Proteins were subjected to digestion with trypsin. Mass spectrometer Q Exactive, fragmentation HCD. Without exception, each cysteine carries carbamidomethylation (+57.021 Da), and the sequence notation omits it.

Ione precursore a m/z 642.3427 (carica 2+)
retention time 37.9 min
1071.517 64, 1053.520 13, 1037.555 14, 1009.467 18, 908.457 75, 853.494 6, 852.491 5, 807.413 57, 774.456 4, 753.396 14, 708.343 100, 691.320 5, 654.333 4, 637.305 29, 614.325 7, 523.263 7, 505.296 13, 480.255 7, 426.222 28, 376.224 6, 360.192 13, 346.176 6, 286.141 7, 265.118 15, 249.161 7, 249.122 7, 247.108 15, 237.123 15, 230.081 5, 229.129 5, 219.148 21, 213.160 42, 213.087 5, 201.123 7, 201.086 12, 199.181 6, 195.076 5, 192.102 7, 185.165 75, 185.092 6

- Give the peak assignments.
  y4 (523.263), y5 (637.305), y6 (708.343), y7 (807.413), y8 (908.457), y9 (1071.517), b2 (213.160), b3 (376.224), y2-NH3 (229.129), y6-NH3 (691.320), y9-H2O (1053.520), a2 (185.165), int TV (201.123), int YT-CO (237.123), int YT-H2O (247.108), int YT (265.118)

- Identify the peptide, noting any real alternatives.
  VLYTVANNYAR, probability 99%

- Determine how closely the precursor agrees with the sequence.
  Calculation gives m/z 642.3408, hence an error of +3.0 ppm.

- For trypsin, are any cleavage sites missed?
  None present.